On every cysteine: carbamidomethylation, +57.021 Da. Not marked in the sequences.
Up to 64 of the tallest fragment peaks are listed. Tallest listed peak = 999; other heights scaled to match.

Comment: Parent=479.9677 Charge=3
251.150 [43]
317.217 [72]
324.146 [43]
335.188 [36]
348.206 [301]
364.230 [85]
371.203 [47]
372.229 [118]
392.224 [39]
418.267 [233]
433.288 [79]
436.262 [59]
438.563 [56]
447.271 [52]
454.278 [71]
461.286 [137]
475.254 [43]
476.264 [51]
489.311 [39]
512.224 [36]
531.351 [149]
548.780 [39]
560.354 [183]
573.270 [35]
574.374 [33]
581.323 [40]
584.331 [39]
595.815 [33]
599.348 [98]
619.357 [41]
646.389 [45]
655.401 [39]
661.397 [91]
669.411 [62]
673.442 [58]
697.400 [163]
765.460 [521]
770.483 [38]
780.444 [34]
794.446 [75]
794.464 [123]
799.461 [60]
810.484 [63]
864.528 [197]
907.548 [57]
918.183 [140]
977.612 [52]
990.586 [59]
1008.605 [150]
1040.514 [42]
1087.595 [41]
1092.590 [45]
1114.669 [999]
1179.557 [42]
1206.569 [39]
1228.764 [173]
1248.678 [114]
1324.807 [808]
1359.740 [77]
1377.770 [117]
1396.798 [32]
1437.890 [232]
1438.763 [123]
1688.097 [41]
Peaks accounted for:
m/z 317.217: y3
m/z 418.267: y4
m/z 531.351: y5
m/z 765.460: y7
m/z 864.528: y8
m/z 977.612: y9
m/z 489.311: y9++
m/z 1114.669: y10
m/z 372.229: y10+++
m/z 1324.807: y12
m/z 461.286: b4
m/z 574.374: b5
m/z 673.442: b6
m/z 770.483: b7
m/z 907.548: b8
m/z 454.278: b8++
m/z 646.389: b12++
m/z 433.288: a4
m/z 1437.890: parent
m/z 251.150: internal IH
m/z 447.271: internal HIVP
m/z 560.354: internal PIHIV
m/z 619.357: internal PHITIG
Match: IPIHIVPHITIGK, secure, 99%
Modifications: none
Calculated mass: 1436.8868 Da
Error: -3.8 ppm
Matched intensity: 58%
Bonds covered: 10 of 12
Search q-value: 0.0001
Protein: Lys-63-specific deubiquitinase BRCC36 (Brcc3, P46737)

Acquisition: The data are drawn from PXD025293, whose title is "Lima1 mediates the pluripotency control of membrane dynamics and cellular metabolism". Sample source (organism): Mus musculus. Sample details: treatment: proximity-dependent biotinylation of Lima1 interactors; extract: anti-biotin antibody enrichment of biotinylated peptides. Protease used: trypsin. Spectrometer: timsTOF Pro. The software merged each recognised isotope cluster into one peak at charge 1.